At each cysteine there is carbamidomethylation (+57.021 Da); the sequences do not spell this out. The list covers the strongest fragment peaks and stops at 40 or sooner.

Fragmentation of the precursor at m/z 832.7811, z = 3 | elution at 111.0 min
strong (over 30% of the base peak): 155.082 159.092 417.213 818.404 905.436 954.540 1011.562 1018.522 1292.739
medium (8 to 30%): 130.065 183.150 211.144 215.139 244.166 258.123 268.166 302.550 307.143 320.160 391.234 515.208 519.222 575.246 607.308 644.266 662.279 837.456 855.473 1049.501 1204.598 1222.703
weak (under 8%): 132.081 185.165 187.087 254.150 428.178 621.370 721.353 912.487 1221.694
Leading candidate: VLLGHTSFVGPLAWISPNSEFPK
Match confidence: 0.99
Calculated monoisotopic mass: 2495.3213 Da | Bond coverage: 13 of 22 | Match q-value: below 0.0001 | Source protein: Phospholipase A-2-activating protein (KK1_012329, A0A151TG88)
What each peak is:
y2 244.166
y3 391.234
y5 607.308
y6 721.353
y7 818.404
y8 905.436
y9 1018.522
y10 1204.598
b6 621.370
b8 855.473
b9 954.540
b10 1011.562
b12 1221.694
b13 1292.739
b8-H2O 837.456
a2 185.165
int GP 155.082
int PL-CO 183.150
int PL 211.144
int VGP 254.150
int AW 258.123
int GPL 268.166
int PNSE 428.178
int PNSEF 575.246
immonium W 159.092

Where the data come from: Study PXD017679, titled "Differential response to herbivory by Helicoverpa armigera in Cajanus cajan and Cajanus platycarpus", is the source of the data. Biological source: Cajanus cajan. Experimental condition: material: leaf. Proteins were proteolysed with trypsin. For these measurements the instrument was Q Exactive HF.